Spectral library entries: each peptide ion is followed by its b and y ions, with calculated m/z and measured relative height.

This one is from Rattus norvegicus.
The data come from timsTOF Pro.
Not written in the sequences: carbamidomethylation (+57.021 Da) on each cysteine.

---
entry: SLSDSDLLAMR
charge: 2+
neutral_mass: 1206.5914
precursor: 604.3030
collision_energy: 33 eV
masses: [306.159,377.197,490.281,603.365,605.241,718.392,805.424,902.447,920.451,1007.483]
heights: [38,100,75,19,92,21,45,19,86,51]
label: ["y2","y3","y4","y5","b6","y6","y7","b9","y8","y9"]

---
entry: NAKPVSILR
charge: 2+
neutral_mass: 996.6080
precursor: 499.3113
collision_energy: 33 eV
masses: [288.203,401.287,488.319,587.388,684.440,812.535,823.504,883.572]
heights: [32,34,38,31,100,28,30,13]
label: ["y2","y3","y4","y5","y6","y7","b8","y8"]

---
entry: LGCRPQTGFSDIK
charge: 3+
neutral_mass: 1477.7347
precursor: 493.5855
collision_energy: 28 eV
masses: [331.143,462.256,487.245,574.807,609.324,610.280,654.822,666.346,683.333,712.356,870.425,1219.552]
heights: [100,60,60,40,71,48,34,33,75,60,20,44]
label: ["b3","y4","b4","y10(2+)","y5","b11(2+)","y11(2+)","y6","y12(2+)","b6","b8","b11"]

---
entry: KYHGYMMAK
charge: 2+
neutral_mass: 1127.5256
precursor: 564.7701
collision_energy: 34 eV
masses: [429.224,480.231,643.294,700.316,780.350,837.375,911.390,982.427,1000.438]
heights: [63,84,55,79,39,100,47,21,11]
label: ["b3","y4","y5","y6","b6","y7","b7","b8","y8"]

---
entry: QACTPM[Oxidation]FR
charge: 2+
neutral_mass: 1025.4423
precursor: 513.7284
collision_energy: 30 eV
masses: [360.134,469.223,566.276,667.323,827.354,898.391]
heights: [45,11,63,96,100,45]
label: ["b3","y3","y4","y5","y6","y7"]

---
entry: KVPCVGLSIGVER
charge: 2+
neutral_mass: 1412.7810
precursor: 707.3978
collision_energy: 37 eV
masses: [573.336,584.323,660.367,754.428,773.452,830.473,929.541,1089.572,1186.625]
heights: [43,100,55,88,50,95,27,55,61]
label: ["y5","b5","y6","b7","y7","y8","y9","y10","y11"]

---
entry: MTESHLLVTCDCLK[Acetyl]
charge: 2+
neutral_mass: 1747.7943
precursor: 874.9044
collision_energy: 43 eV
masses: [302.207,462.238,577.265,586.229,699.313,737.296,812.397,838.343,911.466,937.412,1012.513,1050.496,1163.580,1172.544,1287.571,1447.601,1560.686]
heights: [39,51,100,38,36,87,54,56,75,19,31,30,18,40,23,42,33]
label: ["y2","y3","y4","b5","b6","y5","b7","y6","b8","y7","b9","y8","y9","b10","b11","b12","b13"]

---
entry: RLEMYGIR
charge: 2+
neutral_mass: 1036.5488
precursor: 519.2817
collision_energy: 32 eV
masses: [399.235,508.288,530.276,639.328,693.339,750.360,768.371,863.444,881.455]
heights: [68,39,33,9,100,15,37,31,8]
label: ["b3","y4","b4","y5","b5","b6","y6","b7","y7"]

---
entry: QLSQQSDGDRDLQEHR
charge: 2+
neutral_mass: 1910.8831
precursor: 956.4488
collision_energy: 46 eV
masses: [312.178,682.363,787.358,953.491,1125.540,1230.535]
heights: [98,100,14,94,92,33]
label: ["y2","y5","b7","y7","y9","b11"]